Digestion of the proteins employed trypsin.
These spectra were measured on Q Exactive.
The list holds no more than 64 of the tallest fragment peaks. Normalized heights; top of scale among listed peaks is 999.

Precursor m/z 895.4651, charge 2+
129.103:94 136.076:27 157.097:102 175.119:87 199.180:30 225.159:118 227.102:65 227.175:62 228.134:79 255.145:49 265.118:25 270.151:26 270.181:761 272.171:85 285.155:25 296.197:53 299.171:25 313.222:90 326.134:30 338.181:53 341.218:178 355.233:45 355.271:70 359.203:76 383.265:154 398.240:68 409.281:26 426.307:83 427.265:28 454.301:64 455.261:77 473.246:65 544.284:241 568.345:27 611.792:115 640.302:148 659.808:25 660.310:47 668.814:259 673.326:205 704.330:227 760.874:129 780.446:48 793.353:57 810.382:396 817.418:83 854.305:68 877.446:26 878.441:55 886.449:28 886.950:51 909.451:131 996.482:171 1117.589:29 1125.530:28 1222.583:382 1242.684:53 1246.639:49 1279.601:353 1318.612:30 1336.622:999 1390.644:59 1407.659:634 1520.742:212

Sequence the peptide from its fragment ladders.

Precursor: m/z 895.4651; charge: 2+; neutral mass: 1788.916 Da.

y ions: C-terminus first, starting mass water plus a proton (19.018):
y1 175.119: +156.101 = R
y2 272.171: +97.052 = P
y3 359.203: +87.032 = S
y4 473.246: +114.043 = N
y5 544.284: +71.038 = A
y6 673.326: +129.042 = E
y7 810.382: +137.056 = H
y8 909.451: +99.069 = V
y9 996.482: +87.031 = S
y10 1125.530: +129.048 = E
y11 1222.583: +97.053 = P
y12 1279.601: +57.018 = G
y13 1336.622: +57.021 = G
y14 1407.659: +71.037 = A
y15 1520.742: +113.083 = L/I
From the final y ion to the full peptide (MH+): 269.18 = a gap consistent with L/I + R

The b series is read from the N-terminus and starts from a proton (1.007):
b? 157.097: +156.090 = a gap consistent with R, or G + V
b? 270.181: +113.084 = L/I
b? 383.265: +113.084 = L/I
b? 454.301: +71.036 = A
b? 568.345: +114.044 = perhaps N, or G + G
b? 1117.589: +549.244 = an open gap
b? 1246.639: +129.050 = E

Together the steps give [156.090 Da]LLAGGPESVHEANSPR, with each open stretch written as its mass. Each L may be isoleucine.

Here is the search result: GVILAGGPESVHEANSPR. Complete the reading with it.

156.090 Da is GV, whose residues add up to 156.090.
The whole peptide comes to 1788.912 Da, against 1788.916 measured.

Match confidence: confident, 99%
Annotation: {"1336.62": "y(13)", "270.18": "b(3)", "1407.66": "y(14)", "810.38": "y(7)", "1222.58": "y(11)", "1279.60": "y(12)", "668.81": "y(13)(2+)", "544.28": "y(5)", "704.33": "y(14)(2+)", "1520.74": "y(15)", "673.33": "y(6)", "996.48": "y(9)", "383.27": "b(4)", "640.30": "y(12)(2+)", "909.45": "y(8)", "760.87": "y(15)(2+)", "611.79": "y(11)(2+)", "157.10": "b(2)", "129.10": "a(2)", "175.12": "y(1)", "272.17": "y(2)", "817.42": "y(16)(2+)", "426.31": "a(5)", "359.20": "y(3)", "355.27": "a(4)", "473.25": "y(4)", "227.10": "int. PE", "454.30": "b(5)", "227.18": "int. IL", "1390.64": "y(14)-NH3", "793.35": "y(7)-NH3", "886.95": "precursor-NH3(2+)", "1246.64": "b(13)", "255.15": "y(2)-NH3", "355.23": "int. ILAG", "199.18": "int. IL-CO", "1318.61": "y(13)-H2O", "1117.59": "b(12)", "1125.53": "y(10)", "886.45": "precursor-H2O(2+)", "568.35": "b(7)", "659.81": "y(13)-H2O(2+)", "299.17": "int. LAGG"}